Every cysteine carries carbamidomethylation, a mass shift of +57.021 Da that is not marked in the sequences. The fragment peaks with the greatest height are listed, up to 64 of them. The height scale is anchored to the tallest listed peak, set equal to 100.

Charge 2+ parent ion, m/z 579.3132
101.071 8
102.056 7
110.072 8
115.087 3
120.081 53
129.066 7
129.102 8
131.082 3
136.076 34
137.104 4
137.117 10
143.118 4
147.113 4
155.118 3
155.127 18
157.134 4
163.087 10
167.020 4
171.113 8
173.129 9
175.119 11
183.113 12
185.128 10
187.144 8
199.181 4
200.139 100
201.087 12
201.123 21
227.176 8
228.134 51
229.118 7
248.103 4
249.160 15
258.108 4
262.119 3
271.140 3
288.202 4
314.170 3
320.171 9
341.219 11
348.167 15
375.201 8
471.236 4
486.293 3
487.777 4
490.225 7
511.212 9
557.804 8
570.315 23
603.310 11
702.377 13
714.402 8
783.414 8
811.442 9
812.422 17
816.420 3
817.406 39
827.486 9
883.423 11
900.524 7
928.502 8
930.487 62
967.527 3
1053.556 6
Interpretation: NLLDVIDQ[Deamidated]AR
Chance of being right: 99%
Lower-ranked matches: none found
PTMs: deamidation on Q8
Formula: C49H84N14O18
Monoisotopic mass: 1156.6088 Da
Precursor mass error: +2.6 ppm
Bonds covered: 7 of 9
Neutral mass: 1156.612 Da
Order taken from the database: N1-L2, Q8-A9
Ions assigned: y1 175.119, internal-LL-CO 199.181, a2 200.139, internal-Q[Deamidated]A 201.087, internal-LD-CO 201.123, internal-LL 227.176, b2 228.134, internal-LD 229.118, b3 341.219, y3 375.201, y4 490.225, y5 603.310, y6 702.377, y7 817.406, y8 930.487

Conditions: The sample under study is from Homo sapiens. Conditions of this sample: material: cells; strain: 143B.TK- and its rho0 derivative (mixed); method: SILAC labelling, Q Exactive; silac mix: rho0 cells versus parental 143B.TK- cells. Digestion of the proteins employed trypsin. Fragmentation | HCD.